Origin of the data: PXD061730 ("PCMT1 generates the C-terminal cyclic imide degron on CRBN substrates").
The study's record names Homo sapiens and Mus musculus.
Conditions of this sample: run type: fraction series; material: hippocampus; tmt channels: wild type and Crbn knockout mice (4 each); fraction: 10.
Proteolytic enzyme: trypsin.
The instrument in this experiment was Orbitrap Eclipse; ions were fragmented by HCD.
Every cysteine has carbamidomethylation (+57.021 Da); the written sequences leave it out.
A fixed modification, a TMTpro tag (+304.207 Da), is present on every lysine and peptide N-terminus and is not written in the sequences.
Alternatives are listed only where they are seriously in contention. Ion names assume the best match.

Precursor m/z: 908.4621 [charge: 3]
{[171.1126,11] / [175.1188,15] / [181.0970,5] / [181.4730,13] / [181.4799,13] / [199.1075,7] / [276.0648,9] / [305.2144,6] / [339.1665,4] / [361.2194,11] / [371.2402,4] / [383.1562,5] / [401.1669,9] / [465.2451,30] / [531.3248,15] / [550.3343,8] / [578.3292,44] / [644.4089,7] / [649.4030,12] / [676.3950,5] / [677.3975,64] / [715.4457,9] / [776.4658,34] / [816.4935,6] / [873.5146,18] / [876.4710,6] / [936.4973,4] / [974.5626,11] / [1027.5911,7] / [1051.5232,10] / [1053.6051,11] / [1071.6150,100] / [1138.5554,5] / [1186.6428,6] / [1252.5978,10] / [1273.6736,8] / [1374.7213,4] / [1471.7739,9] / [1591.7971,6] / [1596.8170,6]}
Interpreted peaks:
175.1188	y1
361.2194	y3
531.3248	y5
644.4089	y6
715.4457	y7
816.4935	y8
873.5146	y9
974.5626	y10
1071.6150	y11
1186.6428	y12
1273.6736	y13
1374.7213	y14
1471.7739	y15
465.2451	b1
578.3292	b2
677.3975	b3
776.4658	b4
936.4973	b5
1051.5232	b6
1138.5554	b7
1252.5978	b8
1053.6051	y11-H2O
550.3343	a2
649.4030	a3
171.1126	internal LG
181.0970	internal PT-H2O
199.1075	internal PT
276.0648	internal CD
401.1669	internal PTSD
305.2144	intact tag
Likeliest peptide: CLVVCDSNPTSDPTGTALGISVR - very strong, 99%
Modifications: only the fixed ones
Chemical formula: C107[13C]7H192N30[15N]2O40S2
Precursor error: +2.0 ppm
Bonds covered: 20 of 22
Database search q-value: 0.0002
Observed mass: 2722.364 Da